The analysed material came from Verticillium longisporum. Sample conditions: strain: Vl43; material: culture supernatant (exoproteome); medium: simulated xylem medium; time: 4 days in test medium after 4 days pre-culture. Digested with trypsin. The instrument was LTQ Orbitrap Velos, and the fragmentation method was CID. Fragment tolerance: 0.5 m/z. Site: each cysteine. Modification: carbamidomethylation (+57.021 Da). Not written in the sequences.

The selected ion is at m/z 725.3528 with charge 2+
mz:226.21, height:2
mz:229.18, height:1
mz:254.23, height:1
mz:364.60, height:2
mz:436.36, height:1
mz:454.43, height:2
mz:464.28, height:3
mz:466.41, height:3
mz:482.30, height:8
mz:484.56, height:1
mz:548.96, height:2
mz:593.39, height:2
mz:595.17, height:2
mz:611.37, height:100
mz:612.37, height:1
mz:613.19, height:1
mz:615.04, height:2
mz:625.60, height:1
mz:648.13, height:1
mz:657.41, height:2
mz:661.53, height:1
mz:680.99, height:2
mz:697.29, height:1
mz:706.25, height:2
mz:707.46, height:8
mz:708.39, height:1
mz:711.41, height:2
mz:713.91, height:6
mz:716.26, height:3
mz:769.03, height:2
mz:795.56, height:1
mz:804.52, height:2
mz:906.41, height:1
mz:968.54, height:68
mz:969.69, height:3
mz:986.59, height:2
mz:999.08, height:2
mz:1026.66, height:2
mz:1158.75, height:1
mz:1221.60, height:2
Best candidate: Q(deam)VPGVPEFEYQR, very likely, 95%
Modified residues: deamidation on Q1
Calculated monoisotopic mass: 1448.6936 Da
Precursor mass error: -1.8 ppm
Explained intensity: 76%
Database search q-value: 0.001
Measured neutral mass: 1448.691 Da
Peak identities: 464.28 is b5-H2O, 466.41 is y3, 482.30 is b5, 611.37 is y10^2, 716.26 is prec-H2O^2, 968.54 is y7, 969.69 is y7 M+1, 1221.60 is y10